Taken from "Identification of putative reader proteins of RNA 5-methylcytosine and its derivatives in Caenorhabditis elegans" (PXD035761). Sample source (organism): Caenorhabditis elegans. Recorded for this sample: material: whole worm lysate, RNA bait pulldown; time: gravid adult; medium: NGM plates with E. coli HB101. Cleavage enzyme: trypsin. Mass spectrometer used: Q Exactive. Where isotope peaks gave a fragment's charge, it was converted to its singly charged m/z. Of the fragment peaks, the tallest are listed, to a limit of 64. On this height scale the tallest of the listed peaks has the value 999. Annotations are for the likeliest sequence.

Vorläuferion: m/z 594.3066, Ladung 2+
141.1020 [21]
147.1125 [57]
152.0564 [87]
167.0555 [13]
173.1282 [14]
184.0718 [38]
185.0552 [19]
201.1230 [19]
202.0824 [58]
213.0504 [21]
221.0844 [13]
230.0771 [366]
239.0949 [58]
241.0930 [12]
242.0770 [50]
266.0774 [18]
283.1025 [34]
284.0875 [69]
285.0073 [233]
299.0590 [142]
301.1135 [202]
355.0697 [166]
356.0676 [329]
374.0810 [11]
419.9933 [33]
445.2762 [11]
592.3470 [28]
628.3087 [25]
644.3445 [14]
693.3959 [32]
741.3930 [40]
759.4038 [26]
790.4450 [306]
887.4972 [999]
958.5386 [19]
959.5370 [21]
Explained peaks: {"y1": 147.1125, "a2": 202.0824, "b2-NH3": 213.0504, "b2": 230.0771, "b3-H2O": 283.1025, "b3-NH3": 284.0875, "b3": 301.1135, "y5": 445.2762, "y6": 592.3470, "y7": 693.3959, "y8": 790.4450, "y9": 887.4972, "y10": 958.5386, "y10+i": 959.5370}
Sequences that fit:
1. NDAPPTFGGALK, 99%
Modified residues: none; Formula: C53H82N14O17; Monoisotopic mass: 1186.5982 Da; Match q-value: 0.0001; Protein match: DUF1014-domain-containing protein (CELE_Y41D4B.11, Q95Y11); Protein's organism: Caenorhabditis elegans